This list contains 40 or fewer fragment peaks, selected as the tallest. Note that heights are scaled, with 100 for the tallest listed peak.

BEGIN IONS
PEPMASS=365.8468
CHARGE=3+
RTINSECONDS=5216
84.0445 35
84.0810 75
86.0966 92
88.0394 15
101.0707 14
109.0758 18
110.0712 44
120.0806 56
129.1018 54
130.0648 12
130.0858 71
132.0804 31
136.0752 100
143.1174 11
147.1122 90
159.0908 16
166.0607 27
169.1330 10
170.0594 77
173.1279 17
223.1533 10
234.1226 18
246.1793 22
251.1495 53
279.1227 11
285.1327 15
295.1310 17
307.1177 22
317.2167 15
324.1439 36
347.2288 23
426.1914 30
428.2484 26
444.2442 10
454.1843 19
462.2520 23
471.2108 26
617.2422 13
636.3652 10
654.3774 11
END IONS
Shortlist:
1. WHFYDTVK [0.99]
Modifications: none
Molecular formula: C54H70N12O13
Mass error: +0.0 ppm
Explained intensity: 53%
Bond coverage: 6 of 7
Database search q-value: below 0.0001
From protein: Succinate dehydrogenase [ubiquinone] flavoprotein subunit, mitochondrial (Sdha, Q8K2B3)
Residues whose order the peaks leave open: W1-H2
Peak labels:
| m/z | ion |
|---|---|
| 84.0810 | Imm-K-NH3 |
| 88.0394 | Imm-D |
| 110.0712 | Imm-H |
| 120.0806 | Imm-F |
| 129.1018 | y1-H2O |
| 130.0858 | y1-NH3 |
| 136.0752 | Imm-Y |
| 147.1122 | y1 |
| 159.0908 | Imm-W |
| 246.1793 | y2 |
| 285.1327 | internal HF |
| 324.1439 | b2 |
| 347.2288 | y3 |
| 444.2442 | y4-H2O |
| 462.2520 | y4 |
| 471.2108 | b3 |

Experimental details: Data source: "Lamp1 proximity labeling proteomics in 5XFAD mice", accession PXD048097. The sample is from Mus musculus. The protein sample was treated with trypsin for digestion. The measurements used Q Exactive as the mass spectrometer and HCD for fragmentation.